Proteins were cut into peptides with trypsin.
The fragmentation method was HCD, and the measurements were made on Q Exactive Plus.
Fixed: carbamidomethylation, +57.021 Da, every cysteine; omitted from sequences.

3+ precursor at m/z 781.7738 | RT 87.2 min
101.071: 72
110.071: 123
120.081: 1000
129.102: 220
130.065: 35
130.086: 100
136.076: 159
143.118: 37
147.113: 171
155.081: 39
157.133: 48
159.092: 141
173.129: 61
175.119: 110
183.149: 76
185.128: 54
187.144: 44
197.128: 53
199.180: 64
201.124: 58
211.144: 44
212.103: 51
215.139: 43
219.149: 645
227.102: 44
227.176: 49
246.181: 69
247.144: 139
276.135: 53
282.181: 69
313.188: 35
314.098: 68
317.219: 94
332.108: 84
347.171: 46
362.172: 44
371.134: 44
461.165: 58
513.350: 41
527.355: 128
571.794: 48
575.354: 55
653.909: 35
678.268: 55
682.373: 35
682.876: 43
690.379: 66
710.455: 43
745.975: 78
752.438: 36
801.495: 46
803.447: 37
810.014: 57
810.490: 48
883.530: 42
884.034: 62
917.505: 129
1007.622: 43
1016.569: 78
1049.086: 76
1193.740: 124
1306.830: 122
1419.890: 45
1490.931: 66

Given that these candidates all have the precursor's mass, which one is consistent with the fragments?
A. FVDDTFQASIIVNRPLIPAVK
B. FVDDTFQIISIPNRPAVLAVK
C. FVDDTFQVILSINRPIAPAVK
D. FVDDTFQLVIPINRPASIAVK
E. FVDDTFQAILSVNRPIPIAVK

E (FVDDTFQAILSVNRPIPIAVK).

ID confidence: 0.99
Fragment matches: 147.113 is y(1), 246.181 is y(2), 317.219 is y(3), 527.355 is y(5), 1007.622 is y(9), 1193.740 is y(11), 1306.830 is y(12), 653.909 is y(12) 2+, 1419.890 is y(13), 710.455 is y(13) 2+, 1490.931 is y(14), 745.975 is y(14) 2+, 810.014 is y(15) 2+, 883.530 is y(16) 2+, 1049.086 is y(19) 2+, 247.144 is b(2), 362.172 is b(3), 129.102 is y(1)-H2O, 130.086 is y(1)-NH3, 801.495 is y(15)-NH3 2+, 219.149 is a(2), 157.133 is internal AI-CO, 173.129 is internal LS-CO, 183.149 is internal PI-CO, 185.128 is internal AI, 199.180 is internal IL-CO, 201.124 is internal LS, 211.144 is internal PI, 227.176 is internal IL, 276.135 is internal FQ, 282.181 is internal PIA, 313.188 is internal QAI, 314.098 is internal DDT-H2O, 332.108 is internal DDT, 347.171 is internal FQA, 101.071 is Q immonium, 120.081 is F immonium, 884.034 is y(16) 2+ M+1